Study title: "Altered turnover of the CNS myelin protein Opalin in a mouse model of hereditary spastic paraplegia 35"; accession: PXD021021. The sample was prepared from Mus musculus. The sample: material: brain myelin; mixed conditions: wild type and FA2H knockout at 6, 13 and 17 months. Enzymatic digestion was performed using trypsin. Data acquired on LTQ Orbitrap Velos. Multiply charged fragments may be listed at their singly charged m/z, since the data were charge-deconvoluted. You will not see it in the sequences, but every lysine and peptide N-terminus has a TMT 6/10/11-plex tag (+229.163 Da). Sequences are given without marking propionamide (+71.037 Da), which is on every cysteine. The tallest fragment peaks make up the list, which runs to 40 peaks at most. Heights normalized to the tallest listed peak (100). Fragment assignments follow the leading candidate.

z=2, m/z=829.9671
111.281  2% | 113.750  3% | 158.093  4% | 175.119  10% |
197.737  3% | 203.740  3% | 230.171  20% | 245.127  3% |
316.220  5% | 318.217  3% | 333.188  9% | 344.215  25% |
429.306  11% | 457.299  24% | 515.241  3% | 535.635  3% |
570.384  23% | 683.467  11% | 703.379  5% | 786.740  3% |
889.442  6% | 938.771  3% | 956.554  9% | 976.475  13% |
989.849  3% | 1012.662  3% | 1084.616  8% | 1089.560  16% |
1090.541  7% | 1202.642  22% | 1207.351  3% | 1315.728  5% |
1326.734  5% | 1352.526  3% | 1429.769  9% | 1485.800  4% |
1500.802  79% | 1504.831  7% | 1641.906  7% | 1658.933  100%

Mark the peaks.
175.119 = y1 +R, 333.188 = y3 +AS, 703.379 = y6 +QLE, 889.442 = y8 +GE, 976.475 = y9 +S, 1089.560 = y10 +L, 1202.642 = y11 +L, 1315.728 = y12 +L, 344.215 = b1 +N, 457.299 = b2 +L, 570.384 = b3 +L, 683.467 = b4 +L, 1084.616 = b8, 158.093 = y1-NH3, 245.127 = y2-NH3, 316.220 = a1, 429.306 = a2, 1658.933 = parent, 230.171 = tag ion

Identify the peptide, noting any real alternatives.
NLLLSGEQLEASR - almost certain

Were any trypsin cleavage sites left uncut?
No.

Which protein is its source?
Sideroflexin-3 (Sfxn3, Q91V61), residues 35 to 47.